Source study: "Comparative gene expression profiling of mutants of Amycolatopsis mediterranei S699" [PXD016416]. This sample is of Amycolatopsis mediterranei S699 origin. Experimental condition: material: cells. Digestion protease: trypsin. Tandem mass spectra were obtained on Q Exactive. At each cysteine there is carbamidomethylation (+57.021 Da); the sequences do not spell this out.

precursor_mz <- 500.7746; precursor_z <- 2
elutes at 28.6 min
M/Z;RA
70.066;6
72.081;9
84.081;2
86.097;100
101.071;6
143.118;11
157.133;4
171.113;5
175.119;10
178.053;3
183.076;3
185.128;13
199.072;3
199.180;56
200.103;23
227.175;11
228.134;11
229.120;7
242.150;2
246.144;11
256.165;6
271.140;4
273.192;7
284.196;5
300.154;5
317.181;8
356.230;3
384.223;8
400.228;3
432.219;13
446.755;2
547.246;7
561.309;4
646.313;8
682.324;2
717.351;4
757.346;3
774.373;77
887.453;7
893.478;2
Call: IIGAVDQER (99%)
PTMs: none
Chemical formula: C42H73N13O15
Calculated monoisotopic mass: 999.5349 Da
Share of listed intensity explained: 72%
Bond coverage: 7 of 8
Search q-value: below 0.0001
Observed mass: 999.535 Da
Residues the ladder does not order: Q7-E8
Peak assignments: [(86.10, "immonium L/I"), (774.37, "y7"), (199.18, "a2"), (432.22, "y3"), (227.18, "b2"), (143.12, "int. IG-CO"), (228.13, "int. GAV"), (175.12, "y1"), (72.08, "immonium V"), (646.31, "y5"), (887.45, "y8"), (547.25, "y4"), (101.07, "immonium Q"), (284.20, "b3"), (171.11, "int. IG"), (717.35, "y6"), (757.35, "y7-NH3"), (242.15, "int. IGA")]